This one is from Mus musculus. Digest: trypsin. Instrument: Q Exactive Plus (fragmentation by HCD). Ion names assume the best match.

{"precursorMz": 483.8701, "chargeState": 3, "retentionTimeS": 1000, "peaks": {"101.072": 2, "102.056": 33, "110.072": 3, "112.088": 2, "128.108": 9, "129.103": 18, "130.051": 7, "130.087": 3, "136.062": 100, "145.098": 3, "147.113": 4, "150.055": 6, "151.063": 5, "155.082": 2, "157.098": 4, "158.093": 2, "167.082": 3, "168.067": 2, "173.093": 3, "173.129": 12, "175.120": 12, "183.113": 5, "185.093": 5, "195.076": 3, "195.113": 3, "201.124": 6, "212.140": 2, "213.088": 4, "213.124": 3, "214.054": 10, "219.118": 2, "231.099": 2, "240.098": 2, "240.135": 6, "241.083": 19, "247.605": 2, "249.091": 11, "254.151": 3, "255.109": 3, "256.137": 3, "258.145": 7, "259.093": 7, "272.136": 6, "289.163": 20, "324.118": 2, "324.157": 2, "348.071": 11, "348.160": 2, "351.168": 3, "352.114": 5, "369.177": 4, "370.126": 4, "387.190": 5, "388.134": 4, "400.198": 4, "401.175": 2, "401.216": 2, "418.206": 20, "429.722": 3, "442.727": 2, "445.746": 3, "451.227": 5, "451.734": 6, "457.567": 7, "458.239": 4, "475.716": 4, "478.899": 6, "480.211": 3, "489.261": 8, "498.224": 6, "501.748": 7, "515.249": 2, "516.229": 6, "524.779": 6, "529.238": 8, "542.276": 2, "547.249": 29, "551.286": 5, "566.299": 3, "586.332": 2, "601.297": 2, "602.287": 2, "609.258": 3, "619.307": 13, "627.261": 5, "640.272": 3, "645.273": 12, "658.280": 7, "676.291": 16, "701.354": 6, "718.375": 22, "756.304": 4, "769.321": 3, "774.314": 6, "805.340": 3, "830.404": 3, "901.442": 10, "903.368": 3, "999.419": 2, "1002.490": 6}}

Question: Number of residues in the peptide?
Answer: The peptide has 11 residues.

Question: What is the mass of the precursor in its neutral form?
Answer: 1448.588 Da, from (m/z − 1.00728) × 3.

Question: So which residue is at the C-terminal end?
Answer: It is arginine (R).

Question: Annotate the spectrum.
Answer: 175.120 is y1 +R, 289.163 is y2 +N, 418.206 is y3 +E, 547.249 is y4 +E, 676.291 is y5 +E, 805.340 is y6 +E, 258.145 is b2 +KE, 387.190 is b3 +E, 516.229 is b4 +E, 645.273 is b5 +E, 774.314 is b6 +E, 903.368 is b7 +E, 158.093 is y1-NH3, 272.136 is y2-NH3, 400.198 is y3-H2O, 401.175 is y3-NH3, 529.238 is y4-H2O, 658.280 is y5-H2O, 240.135 is b2-H2O, 369.177 is b3-H2O, 185.093 is b3-H2O(2+), 498.224 is b4-H2O, 627.261 is b5-H2O, 756.304 is b6-H2O, 370.126 is int EEE-H2O, 388.134 is int EEE, 102.056 is immonium E, 112.088 is immonium R-NH3

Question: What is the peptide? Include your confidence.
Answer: KEEEEEEEENR (very high)

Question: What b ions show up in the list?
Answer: b2, b3, b4, b5, b6 and b7.

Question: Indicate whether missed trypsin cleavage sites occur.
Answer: n = 1; after K1.